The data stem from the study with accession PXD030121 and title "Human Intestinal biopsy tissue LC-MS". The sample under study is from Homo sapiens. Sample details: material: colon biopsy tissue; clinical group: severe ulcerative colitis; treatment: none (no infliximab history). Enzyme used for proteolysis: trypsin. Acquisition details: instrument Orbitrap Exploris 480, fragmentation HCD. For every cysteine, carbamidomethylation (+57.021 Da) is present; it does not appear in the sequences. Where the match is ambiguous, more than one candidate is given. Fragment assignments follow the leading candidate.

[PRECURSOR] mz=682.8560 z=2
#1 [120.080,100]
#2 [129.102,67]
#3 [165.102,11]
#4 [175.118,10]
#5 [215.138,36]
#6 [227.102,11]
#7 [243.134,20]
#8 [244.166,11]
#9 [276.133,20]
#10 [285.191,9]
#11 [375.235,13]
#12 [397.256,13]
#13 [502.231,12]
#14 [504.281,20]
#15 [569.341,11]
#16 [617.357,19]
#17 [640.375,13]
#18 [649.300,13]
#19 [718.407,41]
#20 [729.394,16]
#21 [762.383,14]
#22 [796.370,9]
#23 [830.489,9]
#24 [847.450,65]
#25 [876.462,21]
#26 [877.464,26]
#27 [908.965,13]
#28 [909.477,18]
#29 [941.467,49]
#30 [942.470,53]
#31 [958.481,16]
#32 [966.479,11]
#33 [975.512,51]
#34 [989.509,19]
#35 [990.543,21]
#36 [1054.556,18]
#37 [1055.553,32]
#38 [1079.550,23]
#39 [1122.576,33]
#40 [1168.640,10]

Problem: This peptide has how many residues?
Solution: It has 11 residues.

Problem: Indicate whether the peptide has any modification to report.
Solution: No, nothing to report.

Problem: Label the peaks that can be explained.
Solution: 120.080 is imm F | 847.450 is y7 | 975.512 is y8 | 718.407 is y6 | 215.138 is a2 | 1122.576 is y9 | 243.134 is b2 | 504.281 is y4 | 276.133 is internal FQ | 617.357 is y5 | 958.481 is y8-NH3 | 375.235 is y3 | 175.118 is y1

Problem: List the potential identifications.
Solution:
1. ELFQETLESLR, 99%
Likely co-fragmented peptide: KVPEFQFLIGDEAATHLK, charge 3, m/z 681.70; its peaks: 397.256 is y3 | 569.341 is y5 | 640.375 is y6 | 729.394 is b6 | 876.462 is b7 | 941.467 is y9 | 1054.556 is y10